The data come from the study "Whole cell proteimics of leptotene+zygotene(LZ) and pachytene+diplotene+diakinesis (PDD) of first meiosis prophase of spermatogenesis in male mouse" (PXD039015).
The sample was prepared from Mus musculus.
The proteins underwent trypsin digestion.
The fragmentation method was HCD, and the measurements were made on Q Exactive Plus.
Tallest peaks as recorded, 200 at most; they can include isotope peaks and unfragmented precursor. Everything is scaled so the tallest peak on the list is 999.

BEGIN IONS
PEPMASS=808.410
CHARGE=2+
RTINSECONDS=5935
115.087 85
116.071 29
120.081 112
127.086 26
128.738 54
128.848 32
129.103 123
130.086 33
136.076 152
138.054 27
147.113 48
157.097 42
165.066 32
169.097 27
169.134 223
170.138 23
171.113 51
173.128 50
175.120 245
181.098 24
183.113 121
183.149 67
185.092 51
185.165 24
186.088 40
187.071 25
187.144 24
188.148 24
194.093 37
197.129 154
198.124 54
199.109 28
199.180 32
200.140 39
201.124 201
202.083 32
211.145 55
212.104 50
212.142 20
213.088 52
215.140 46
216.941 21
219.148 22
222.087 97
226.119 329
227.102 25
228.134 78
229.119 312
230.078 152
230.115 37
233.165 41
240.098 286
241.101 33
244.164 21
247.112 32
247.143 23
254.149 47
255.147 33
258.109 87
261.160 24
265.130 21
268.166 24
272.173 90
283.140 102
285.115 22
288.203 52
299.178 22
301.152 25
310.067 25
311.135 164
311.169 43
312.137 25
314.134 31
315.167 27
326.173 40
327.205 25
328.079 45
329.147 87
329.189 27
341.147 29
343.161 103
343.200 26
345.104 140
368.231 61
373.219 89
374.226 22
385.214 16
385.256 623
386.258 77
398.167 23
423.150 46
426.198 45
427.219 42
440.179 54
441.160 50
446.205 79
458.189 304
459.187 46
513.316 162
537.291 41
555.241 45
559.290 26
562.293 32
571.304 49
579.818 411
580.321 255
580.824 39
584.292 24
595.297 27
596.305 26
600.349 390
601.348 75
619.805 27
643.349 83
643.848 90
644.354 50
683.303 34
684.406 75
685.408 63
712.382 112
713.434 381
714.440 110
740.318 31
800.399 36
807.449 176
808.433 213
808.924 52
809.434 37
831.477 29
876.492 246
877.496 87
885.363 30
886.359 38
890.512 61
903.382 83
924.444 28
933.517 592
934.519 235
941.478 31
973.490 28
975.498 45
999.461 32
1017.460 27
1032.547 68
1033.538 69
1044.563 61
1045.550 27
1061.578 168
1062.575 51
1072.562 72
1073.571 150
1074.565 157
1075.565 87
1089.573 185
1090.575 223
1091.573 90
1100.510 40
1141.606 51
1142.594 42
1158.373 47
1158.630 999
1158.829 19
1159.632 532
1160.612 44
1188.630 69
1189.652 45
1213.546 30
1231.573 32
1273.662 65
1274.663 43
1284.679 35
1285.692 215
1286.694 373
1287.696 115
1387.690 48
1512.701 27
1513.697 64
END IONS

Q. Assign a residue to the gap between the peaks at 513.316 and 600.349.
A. Delta = 87.033; match: serine (S) (residue mass 87.032).

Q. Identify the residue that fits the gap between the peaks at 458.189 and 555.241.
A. Between the peaks lies a gap of 97.052, matching proline (P), for which the residue mass is 97.053.

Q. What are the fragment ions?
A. 136.076 is Y immonium, 175.120 is y1, 183.149 is internal-PL-CO, 185.092 is internal-DP-CO, 186.088 is internal-QG, 198.124 is internal-PQ-CO, 201.124 is a2, 202.083 is internal-DN-CO, 211.145 is internal-PL, 213.088 is internal-DP, 226.119 is internal-PQ, 229.119 is b2, 230.078 is internal-DN, 283.140 is internal-PQG, 288.203 is y2, 315.167 is a3, 341.147 is internal-DPQ, 343.161 is b3, 345.104 is internal-DND, 368.231 is y3-NH3, 385.256 is y3, 386.258 is y3 13C, 398.167 is internal-DPQG, 440.179 is b4-H2O, 441.160 is b4-NH3, 446.205 is internal-PQGY, 458.189 is b4, 513.316 is y4, 555.241 is b5, 559.290 is internal-PQGYL, 571.304 is y10-NH3^2, 579.818 is y10^2, 580.321 is y10^2 13C, 580.824 is y10^2 13C2, 600.349 is y5, 601.348 is y5 13C, 683.303 is b6, 713.434 is y6, 714.440 is y6 13C, 740.318 is b7, 876.492 is y7, 877.496 is y7 13C, 886.359 is b8-NH3, 903.382 is b8, 933.517 is y8, 934.519 is y8 13C, 1061.578 is y9, 1062.575 is y9 13C, 1141.606 is y10-NH3, 1158.630 is y10, 1159.632 is y10 13C, 1213.546 is b11-H2O, 1231.573 is b11, 1273.662 is y11, 1274.663 is y11 13C, 1387.690 is y12

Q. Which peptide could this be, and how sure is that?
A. LDNDPQGYLSQPLR
ID confidence: 99%
Close rivals: none close

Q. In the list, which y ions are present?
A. y1, y2, y3, y4, y5, y6, y7, y8, y9, y10, y11 and y12.

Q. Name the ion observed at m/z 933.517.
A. At m/z 933.517 the ion is y8, which denotes the last 8 residues (GYLSQPLR), charge 1+.

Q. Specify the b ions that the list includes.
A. b2, b3, b4, b5, b6, b7, b8 and b11.

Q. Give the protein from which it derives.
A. E3 ubiquitin-protein ligase MYCBP2 (Mycbp2, Q7TPH6), residues 1520 to 1533.